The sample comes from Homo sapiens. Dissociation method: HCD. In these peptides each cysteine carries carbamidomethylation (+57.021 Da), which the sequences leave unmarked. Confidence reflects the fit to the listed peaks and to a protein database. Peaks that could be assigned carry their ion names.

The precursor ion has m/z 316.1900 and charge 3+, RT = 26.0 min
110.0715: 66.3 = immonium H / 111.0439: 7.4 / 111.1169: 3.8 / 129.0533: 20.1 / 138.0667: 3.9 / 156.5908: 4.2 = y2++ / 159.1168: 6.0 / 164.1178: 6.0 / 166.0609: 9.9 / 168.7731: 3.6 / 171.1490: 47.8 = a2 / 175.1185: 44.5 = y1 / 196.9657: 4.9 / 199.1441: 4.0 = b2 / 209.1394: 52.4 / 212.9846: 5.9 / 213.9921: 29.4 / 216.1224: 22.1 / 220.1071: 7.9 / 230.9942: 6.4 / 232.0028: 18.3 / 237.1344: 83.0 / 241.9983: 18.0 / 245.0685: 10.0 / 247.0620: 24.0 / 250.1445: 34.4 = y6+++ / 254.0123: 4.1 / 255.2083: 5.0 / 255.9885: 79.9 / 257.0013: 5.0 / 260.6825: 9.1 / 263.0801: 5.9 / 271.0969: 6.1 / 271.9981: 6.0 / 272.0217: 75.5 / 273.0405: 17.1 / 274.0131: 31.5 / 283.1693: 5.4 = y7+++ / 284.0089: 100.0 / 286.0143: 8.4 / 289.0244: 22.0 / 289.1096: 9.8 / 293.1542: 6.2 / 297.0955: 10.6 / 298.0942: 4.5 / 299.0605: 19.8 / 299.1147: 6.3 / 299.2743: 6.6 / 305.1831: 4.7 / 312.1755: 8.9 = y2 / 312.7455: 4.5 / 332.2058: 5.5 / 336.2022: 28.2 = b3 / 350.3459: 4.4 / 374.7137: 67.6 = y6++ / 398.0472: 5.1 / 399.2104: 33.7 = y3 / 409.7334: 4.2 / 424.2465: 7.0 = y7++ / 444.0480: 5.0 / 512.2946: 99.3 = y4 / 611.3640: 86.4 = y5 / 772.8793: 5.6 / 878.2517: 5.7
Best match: VVHVLSHR
Posterior probability: 99%
Chemical formula: C42H71N15O10 | Precursor error: -2.8 ppm | Explained intensity: 39% | Cleavages seen: 7 of 7 | Organism: Homo sapiens | Measured neutral mass: 945.548 Da | Order not fixed by the main ion series: none